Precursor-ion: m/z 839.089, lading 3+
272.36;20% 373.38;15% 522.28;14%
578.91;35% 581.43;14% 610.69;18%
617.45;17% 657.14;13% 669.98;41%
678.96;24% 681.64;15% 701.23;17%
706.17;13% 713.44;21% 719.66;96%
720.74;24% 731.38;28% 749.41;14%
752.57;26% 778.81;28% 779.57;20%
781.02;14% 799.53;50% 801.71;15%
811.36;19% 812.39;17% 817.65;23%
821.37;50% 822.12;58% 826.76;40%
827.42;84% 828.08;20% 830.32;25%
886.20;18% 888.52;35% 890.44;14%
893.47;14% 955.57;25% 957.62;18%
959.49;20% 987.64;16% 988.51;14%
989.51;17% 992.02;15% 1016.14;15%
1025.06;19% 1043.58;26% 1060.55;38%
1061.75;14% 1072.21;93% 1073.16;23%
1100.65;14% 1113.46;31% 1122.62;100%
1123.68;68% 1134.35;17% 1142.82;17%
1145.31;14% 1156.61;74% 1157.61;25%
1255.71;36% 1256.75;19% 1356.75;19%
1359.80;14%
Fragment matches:
* 272.36 = y2
* 373.38 = y3
* 578.91 = b11^2
* 617.45 = y5
* 669.98 = b13-H2O^2
* 678.96 = b13^2
* 701.23 = b7
* 719.66 = b14-H2O^2
* 731.38 = y6
* 778.81 = b15^2
* 811.36 = b8-H2O
* 827.42 = b16-H2O^2 or y7-NH3
* 955.57 = y17-H2O^2
* 959.49 = y8
* 1043.58 = b10
* 1060.55 = y9
* 1072.21 = b20^2
* 1122.62 = b21^2
* 1156.61 = b11
* 1157.61 = b11 M+1
* 1255.71 = b12
* 1256.75 = b12 M+1
* 1356.75 = b13
* 1359.80 = y12
Proposed peptide: TGEDNAIQTLIVTVTDLNDETPR (99%)
Explained intensity: 50%; Cleavages seen: 11 of 22; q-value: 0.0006

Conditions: The study's record names Bathymodiolus thermophilus and Bathymodiolus azoricus. Sample details: material: gill tissue. Proteins were digested with trypsin. Fragments were measured at unit resolution, so match them within 0.5 m/z.